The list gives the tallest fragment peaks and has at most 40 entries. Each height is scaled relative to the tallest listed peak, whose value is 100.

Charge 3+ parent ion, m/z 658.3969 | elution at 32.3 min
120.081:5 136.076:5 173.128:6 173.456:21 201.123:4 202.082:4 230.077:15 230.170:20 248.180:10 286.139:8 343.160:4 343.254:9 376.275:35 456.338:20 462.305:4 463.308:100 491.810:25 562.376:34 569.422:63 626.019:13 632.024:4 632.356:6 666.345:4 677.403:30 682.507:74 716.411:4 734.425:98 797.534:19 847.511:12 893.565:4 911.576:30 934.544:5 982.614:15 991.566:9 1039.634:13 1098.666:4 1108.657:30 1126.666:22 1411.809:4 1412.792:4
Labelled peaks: 376.275 = y1 +K[+229.1629]; 463.308 = y2 +S; 562.376 = y3 +V; 677.403 = y4 +D; 734.425 = y5 +G; 847.511 = y6 +L; 934.544 = y7 +S; 991.566 = y8 +G; 343.254 = b1 +[+229.1629]-L; 456.338 = b2 +L; 569.422 = b3 +L; 682.507 = b4 +I; 797.534 = b5 +N[+0.9840]; 911.576 = b6 +N; 982.614 = b7 +A; 1039.634 = b8 +G; 1126.666 = b9 +S; 1411.809 = b12 +LGD; 716.411 = y5-H2O; 893.565 = b6-H2O; 1108.657 = b9-H2O; 1098.666 = a9; 173.128 = internal SL-CO; 201.123 = internal SL; 202.082 = internal N[+0.9840]N-CO; 230.077 = internal N[+0.9840]N; 286.139 = internal LGD; 343.160 = internal IN[+0.9840]N; 230.170 = whole tag
Call: [+229.1629]-LLLIN[+0.9840]NAGSLGDVSK[+229.1629]
Estimated confidence: almost certain
PTMs: a TMT 6/10/11-plex tag on the N-terminus, deamidation on N5 and a TMT 6/10/11-plex tag on K15; Molecular formula: C82[13C]8H155N19[15N]2O27; Precursor error: +4.0 ppm; Matched intensity: 87%; Bond coverage: 14 of 14; Protein: Sepiapterin reductase (SPR, P35270); Position in protein: 95-109; Organism: Homo sapiens; Precursor neutral mass: 1972.169 Da

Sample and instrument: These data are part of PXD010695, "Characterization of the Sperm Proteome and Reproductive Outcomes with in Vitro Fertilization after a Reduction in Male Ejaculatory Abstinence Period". The sample was sourced from Homo sapiens. Protein digestion was performed with trypsin. Measured on Orbitrap Fusion (HCD).